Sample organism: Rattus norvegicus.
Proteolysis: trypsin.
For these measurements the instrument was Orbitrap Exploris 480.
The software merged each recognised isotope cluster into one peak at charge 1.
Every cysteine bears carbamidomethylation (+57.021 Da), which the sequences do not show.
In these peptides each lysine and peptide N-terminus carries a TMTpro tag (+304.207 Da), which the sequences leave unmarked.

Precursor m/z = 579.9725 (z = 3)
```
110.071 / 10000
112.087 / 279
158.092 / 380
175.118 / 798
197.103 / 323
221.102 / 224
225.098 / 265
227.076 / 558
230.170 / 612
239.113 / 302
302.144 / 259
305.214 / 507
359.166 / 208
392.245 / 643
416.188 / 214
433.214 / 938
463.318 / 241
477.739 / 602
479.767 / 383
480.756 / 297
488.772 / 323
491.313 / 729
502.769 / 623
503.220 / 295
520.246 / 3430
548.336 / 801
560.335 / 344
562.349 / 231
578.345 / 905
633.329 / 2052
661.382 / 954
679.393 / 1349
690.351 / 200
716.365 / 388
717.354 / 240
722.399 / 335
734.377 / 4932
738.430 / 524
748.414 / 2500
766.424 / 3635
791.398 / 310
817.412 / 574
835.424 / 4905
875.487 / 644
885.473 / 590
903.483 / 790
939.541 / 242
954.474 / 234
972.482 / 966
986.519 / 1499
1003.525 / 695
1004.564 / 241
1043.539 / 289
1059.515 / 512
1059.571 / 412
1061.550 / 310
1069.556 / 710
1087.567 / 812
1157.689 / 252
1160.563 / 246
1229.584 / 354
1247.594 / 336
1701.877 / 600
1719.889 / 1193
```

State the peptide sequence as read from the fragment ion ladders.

The precursor has m/z 579.9725 and charge 3+, which gives a neutral mass of 1736.896 Da.

Here is the y series, read from the C-terminus and starting from water plus a proton (19.018):
y1 175.118: +156.100 = R
y? 433.214: +258.096 = a gap consistent with E + E
y? 520.246: +87.032 = S
y? 633.329: +113.083 = L/I
y? 734.377: +101.048 = T
y? 835.424: +101.047 = T
y? 972.482: +137.058 = H
y? 1059.515: +87.033 = S
y? 1160.563: +101.048 = T
y? 1247.594: +87.031 = S
MH+ - last y ion: 490.31 = a gap that may be S + V, after taking off the terminal +304.21 (this step gives no order)

b ladder, starting at 1.007 for a proton, read from the N-terminus:
b1 392.245: +391.238 = S with the terminal +304.21
b2 491.313: +99.068 = V
b3 578.345: +87.032 = S
b4 679.393: +101.048 = T
b5 766.424: +87.031 = S
b6 903.483: +137.059 = H

The steps fix SVSTSHTTLS[258.096]R, where a mass stands for residues that they leave open. Any L could be I.

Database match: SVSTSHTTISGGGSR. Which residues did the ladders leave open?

Gap 258.096 -> GGGS (258.096)
Peptide mass: 1736.898 Da (calculated).

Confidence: high
Fragment matches: {"110.071": "Imm-H", "112.087": "Imm-R-NH3", "158.092": "y1-NH3", "175.118": "y1", "197.103": "int SH-CO", "221.102": "int HT-H2O", "225.098": "int SH", "239.113": "int HT", "302.144": "y3-NH3", "305.214": "tag ion", "359.166": "y4-NH3", "392.245": "b1", "416.188": "y5-NH3", "433.214": "y5", "463.318": "a2", "477.739": "y10-H2O++", "491.313": "b2", "502.769": "b7++", "503.220": "y6-NH3", "520.246": "y6", "560.335": "b3-H2O", "578.345": "b3", "633.329": "y7", "661.382": "b4-H2O", "679.393": "b4", "716.365": "y8-H2O", "717.354": "y8-NH3", "734.377": "y8", "738.430": "a5", "748.414": "b5-H2O", "766.424": "b5", "817.412": "y9-H2O", "835.424": "y9", "875.487": "a6", "885.473": "b6-H2O", "903.483": "b6", "954.474": "y10-H2O", "972.482": "y10", "986.519": "b7-H2O", "1059.515": "y11", "1087.567": "b8-H2O", "1160.563": "y12", "1229.584": "y13-H2O", "1247.594": "y13"}